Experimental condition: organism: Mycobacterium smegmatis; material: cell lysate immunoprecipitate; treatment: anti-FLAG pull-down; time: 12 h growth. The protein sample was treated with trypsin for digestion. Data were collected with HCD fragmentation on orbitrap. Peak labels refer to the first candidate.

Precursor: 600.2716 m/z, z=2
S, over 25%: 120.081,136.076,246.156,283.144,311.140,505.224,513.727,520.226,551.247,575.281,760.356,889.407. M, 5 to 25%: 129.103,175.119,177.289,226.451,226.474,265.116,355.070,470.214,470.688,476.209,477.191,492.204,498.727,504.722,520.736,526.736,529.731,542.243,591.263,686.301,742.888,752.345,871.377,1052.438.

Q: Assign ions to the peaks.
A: F immonium = 120.081; Y immonium = 136.076; y1 = 175.119; y2 = 246.156; a2 = 283.144; b2 = 311.140; y4 = 476.209; y9^2 = 526.736; y5 = 575.281; precursor-H2O^2 = 591.263; y6-NH3 = 686.301; y7 = 760.356; y8-H2O = 871.377; y8 = 889.407

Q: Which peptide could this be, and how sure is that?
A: FYEGQVDDAR
Probability correct: 99%

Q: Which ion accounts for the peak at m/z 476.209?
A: It is y4 at m/z 476.209: the last 4 residues (DDAR), charge 1+.

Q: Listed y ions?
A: y1, y2, y4, y5, y7, y8 and y9.

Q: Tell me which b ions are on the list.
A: b2.